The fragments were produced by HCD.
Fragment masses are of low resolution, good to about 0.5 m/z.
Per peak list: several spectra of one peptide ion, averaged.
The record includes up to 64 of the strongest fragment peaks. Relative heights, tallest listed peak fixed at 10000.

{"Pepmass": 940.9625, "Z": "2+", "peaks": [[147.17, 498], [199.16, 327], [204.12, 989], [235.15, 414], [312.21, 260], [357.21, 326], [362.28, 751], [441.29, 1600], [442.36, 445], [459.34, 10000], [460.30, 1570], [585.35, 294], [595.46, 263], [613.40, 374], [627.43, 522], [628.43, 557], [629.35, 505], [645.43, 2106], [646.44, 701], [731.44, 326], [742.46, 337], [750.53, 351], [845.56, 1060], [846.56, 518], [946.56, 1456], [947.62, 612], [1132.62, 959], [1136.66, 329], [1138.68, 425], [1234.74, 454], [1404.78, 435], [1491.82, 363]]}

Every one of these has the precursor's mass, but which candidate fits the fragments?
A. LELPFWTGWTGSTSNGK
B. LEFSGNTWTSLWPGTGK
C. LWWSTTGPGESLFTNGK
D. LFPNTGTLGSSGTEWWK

Candidate B, LEFSGNTWTSLWPGTGK.

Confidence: 0.99
Fragment assignments:
147.17  y1
204.12  y2
441.29  y5-H2O
459.34  y5
460.30  y5 isotope
627.43  y6-H2O
628.43  y6-NH3
645.43  y6
646.44  y6 isotope
731.44  b7-H2O
845.56  y8
846.56  y8 isotope
946.56  y9
947.62  y9 isotope
1132.62  y10